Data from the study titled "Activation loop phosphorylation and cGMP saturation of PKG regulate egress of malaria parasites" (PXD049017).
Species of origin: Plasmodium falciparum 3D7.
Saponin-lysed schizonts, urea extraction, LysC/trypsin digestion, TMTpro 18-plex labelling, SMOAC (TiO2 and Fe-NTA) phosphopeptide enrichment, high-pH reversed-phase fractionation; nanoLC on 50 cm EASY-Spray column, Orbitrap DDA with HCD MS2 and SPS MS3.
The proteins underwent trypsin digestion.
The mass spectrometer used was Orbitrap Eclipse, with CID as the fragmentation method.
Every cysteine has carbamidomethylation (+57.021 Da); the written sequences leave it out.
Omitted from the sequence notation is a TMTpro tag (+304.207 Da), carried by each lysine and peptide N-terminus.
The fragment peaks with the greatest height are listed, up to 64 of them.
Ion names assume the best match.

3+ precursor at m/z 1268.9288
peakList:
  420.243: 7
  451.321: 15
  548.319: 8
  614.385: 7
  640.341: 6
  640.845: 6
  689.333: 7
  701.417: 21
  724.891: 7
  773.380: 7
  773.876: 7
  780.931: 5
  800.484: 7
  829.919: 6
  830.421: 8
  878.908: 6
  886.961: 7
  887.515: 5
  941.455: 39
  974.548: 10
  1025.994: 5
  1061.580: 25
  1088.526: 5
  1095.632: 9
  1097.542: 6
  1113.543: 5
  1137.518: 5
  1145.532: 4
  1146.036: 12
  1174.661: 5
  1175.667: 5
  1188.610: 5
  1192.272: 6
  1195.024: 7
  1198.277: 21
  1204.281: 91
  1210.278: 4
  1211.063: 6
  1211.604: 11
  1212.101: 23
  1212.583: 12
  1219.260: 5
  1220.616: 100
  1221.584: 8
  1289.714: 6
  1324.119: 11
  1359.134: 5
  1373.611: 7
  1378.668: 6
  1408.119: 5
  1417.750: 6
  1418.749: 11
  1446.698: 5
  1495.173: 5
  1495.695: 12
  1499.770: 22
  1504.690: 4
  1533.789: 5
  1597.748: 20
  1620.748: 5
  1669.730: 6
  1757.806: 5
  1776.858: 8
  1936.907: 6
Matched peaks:
| m/z | ion |
|---|---|
| 451.321 | y1 |
| 614.385 | y2 |
| 701.417 | y3 |
| 800.484 | y4 |
| 887.515 | y5 |
| 974.548 | y6 |
| 1061.580 | y7 |
| 1174.661 | y8 |
| 1417.750 | y10 |
| 1095.632 | b4 |
| 548.319 | b4^2 |
| 689.333 | b6^2 |
| 878.908 | b9^2 |
| 640.341 | b6-H3PO4^2 |
| 773.380 | b8-H3PO4^2 |
| 829.919 | b9-H3PO4^2 |
| 1145.532 | b14-H3PO4^2 |
| 640.845 | b6-H3PO4^2 13C |
| 773.876 | b8-H3PO4^2 13C |
| 830.421 | b9-H3PO4^2 13C |
| 1175.667 | y8 13C |
Sequence: KNEDS(ph)DS(ph)VILCNEDENISSSVSYK [high, 99%]
Molecular formula: C135[13C]21H255N33[15N]6O63P2S | Calculated monoisotopic mass: 3803.7671 Da | Error: -0.7 ppm | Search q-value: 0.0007 | Observed mass: 3803.765 Da